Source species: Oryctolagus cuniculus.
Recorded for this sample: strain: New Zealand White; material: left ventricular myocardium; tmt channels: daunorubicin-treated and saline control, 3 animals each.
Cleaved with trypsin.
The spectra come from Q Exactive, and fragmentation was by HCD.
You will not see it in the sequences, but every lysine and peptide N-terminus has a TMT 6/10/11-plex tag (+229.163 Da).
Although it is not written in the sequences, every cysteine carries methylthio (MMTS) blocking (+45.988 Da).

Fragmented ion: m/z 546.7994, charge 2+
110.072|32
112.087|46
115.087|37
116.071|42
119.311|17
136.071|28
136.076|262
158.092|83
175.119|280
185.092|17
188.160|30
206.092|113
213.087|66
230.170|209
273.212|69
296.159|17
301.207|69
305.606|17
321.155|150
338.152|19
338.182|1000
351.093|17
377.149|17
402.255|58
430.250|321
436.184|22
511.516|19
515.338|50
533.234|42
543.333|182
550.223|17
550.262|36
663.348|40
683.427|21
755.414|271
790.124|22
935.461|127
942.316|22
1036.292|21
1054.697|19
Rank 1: AELPDYR
Confidence in the match: confident
Next best: none in contention
Elemental formula: C46[13C]4H78N11[15N]O15
Monoisotopic mass: 1091.5814 Da
Error: +2.6 ppm
Bonds covered: 5 of 6
From protein: Myozenin 2 (MYOZ2, A0A5F9C8L8)
Position in protein: 195-201
Organism: Oryctolagus cuniculus
Residues the ladder does not order: P4-D5
Assigned peaks:
110.072|32 ?
112.087|46 Imm-R-NH3
115.087|37 ?
116.071|42 ?
119.311|17 ?
136.071|28 ?
136.076|262 Imm-Y
158.092|83 y1-NH3
175.119|280 y1
185.092|17 int PD-CO
188.160|30 ?
206.092|113 ?
213.087|66 int PD
230.170|209 tag ion
273.212|69 a1
296.159|17 ?
301.207|69 b1
305.606|17 ?
321.155|150 y2-NH3
338.152|19 ?
338.182|1000 y2
351.093|17 ?
377.149|17 ?
402.255|58 a2
430.250|321 b2
436.184|22 y3-NH3
511.516|19 ?
515.338|50 a3
533.234|42 y4-NH3
543.333|182 b3
550.223|17 ?
550.262|36 y4
663.348|40 y5
683.427|21 ?
755.414|271 b5
790.124|22 ?
935.461|127 ?
942.316|22 ?
1036.292|21 ?
1054.697|19 ?